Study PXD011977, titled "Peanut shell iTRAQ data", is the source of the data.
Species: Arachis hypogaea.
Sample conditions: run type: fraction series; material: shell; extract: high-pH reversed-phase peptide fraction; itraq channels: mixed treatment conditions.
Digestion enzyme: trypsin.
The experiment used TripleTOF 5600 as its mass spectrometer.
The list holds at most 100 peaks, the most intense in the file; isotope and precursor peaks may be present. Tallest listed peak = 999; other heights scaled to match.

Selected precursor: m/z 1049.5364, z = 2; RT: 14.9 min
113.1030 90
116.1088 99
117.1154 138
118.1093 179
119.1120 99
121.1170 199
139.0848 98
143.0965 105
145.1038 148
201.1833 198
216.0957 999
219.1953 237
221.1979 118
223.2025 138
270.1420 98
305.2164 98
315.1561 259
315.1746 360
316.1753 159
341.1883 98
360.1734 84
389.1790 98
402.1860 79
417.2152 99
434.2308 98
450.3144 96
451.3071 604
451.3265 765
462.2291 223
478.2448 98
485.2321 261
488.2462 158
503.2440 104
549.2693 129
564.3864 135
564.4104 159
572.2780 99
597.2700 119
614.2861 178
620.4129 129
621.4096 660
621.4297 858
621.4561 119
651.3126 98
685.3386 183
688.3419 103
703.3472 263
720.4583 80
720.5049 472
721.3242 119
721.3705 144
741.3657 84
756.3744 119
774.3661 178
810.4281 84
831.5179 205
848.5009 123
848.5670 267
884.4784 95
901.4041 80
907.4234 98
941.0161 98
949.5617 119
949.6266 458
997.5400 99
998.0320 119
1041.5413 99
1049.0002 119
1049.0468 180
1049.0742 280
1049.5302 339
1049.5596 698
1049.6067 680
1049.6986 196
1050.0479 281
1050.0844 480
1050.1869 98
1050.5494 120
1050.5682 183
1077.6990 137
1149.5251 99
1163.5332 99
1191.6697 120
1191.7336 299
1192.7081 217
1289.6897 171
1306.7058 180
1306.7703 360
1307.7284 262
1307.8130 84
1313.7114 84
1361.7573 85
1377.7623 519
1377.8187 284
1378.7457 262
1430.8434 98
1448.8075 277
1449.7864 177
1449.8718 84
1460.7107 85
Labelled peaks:
113.1030,reporter
116.1088,reporter
117.1154,reporter
118.1093,reporter
119.1120,reporter
121.1170,reporter
216.0957,b2
305.2164,intact tag
315.1746,b3
316.1753,b3 isotope
451.3265,y1
462.2291,b4
549.2693,b5
564.4104,y2
621.4297,y3
703.3472,b7-H2O
720.5049,y4
721.3705,b7
774.3661,b8-H2O
810.4281,y13-NH3++
831.5179,y5-NH3
848.5670,y5
907.4234,b9
997.5400,y16-NH3++
1049.5596,parent++
1149.5251,b11
1289.6897,y9-NH3
1306.7058,y9
1377.7623,y10
1448.8075,y11
Top candidate: SQVFSTAADNQTQVGIK[iTRAQ8plex]
P(correct): 99%
Lower-ranked matches: none close
Modified residues: an iTRAQ 8-plex tag on K17
Explained intensity: 40%
Residues the ladder does not order: S1-Q2, N10-Q11